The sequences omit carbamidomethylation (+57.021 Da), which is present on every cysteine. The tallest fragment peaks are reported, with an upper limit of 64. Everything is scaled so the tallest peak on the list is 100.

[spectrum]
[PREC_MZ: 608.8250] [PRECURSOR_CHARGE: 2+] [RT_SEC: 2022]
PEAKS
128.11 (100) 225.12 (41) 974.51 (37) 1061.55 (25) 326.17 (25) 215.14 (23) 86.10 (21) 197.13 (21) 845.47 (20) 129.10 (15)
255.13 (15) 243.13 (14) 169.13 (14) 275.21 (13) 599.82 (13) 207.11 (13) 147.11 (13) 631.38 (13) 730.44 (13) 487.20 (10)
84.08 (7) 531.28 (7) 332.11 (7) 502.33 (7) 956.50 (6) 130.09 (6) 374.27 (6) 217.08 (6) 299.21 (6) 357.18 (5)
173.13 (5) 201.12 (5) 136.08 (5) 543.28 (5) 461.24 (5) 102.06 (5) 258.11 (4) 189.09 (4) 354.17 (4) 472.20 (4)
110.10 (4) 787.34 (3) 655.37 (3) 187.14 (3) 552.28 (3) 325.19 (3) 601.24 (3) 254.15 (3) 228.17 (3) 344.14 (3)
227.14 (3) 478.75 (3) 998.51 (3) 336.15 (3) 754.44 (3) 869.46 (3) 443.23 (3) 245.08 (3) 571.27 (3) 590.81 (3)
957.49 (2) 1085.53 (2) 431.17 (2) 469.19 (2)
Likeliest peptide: [+42.0106]-LSEDVEQVKK [75%]
Observed mass: 1215.635 Da
What each peak is:
84.08	K-NH3 immonium
86.10	L/I immonium
102.06	E immonium
128.11	a1
129.10	y1-H2O
130.09	y1-NH3
147.11	y1
189.09	internal SE-CO
215.14	a2
217.08	internal SE
225.12	b2-H2O
228.17	internal VK
243.13	b2
245.08	internal ED
258.11	internal EQ
275.21	y2
332.11	internal SED
344.14	internal EDV
354.17	b3-H2O
357.18	internal VEQ
374.27	y3
431.17	internal SEDV
469.19	b4-H2O
472.20	internal DVEQ
478.75	y8-H2O^2
487.20	b4
502.33	y4
531.28	y9^2
599.82	prec-H2O^2
631.38	y5
730.44	y6
845.47	y7
956.50	y8-H2O
957.49	y8-NH3
974.51	y8
1061.55	y9

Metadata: The sample was sourced from Mus musculus. Recorded for this sample: medium: heavy lysine (13C6-lysine) diet. Enzyme used for proteolysis: trypsin. Fragmentation was carried out by HCD, with Q Exactive as the instrument.